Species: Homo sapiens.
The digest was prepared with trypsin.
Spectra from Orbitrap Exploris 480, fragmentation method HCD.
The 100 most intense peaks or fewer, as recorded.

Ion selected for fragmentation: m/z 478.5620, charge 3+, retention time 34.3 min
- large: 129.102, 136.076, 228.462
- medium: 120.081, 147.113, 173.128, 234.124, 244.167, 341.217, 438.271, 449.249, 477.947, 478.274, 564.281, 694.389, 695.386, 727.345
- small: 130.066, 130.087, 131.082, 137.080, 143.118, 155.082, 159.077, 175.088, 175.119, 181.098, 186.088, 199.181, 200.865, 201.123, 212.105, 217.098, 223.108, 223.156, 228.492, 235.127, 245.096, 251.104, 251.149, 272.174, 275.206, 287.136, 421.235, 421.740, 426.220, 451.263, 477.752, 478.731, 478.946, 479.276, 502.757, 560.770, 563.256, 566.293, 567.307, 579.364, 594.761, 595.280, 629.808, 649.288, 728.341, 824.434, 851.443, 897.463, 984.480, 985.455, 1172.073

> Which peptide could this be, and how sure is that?
TGQYSGIYDCAKK [secure, 99%]

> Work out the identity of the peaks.
129.102 (y1-H2O), 130.087 (y1-NH3), 131.082 (a2), 136.076 (imm Y), 137.080 (imm Y iso1), 147.113 (y1), 159.077 (b2), 275.206 (y2), 287.136 (b3), 449.249 (y4), 564.281 (y5), 727.345 (y6), 897.463 (y8), 984.480 (y9)

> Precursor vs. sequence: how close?
Since the calculated m/z is 478.5625, the error works out to -1.0 ppm.

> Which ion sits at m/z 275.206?
mz=275.206; ion=y2; description=the last 2 residues (KK), charge 1+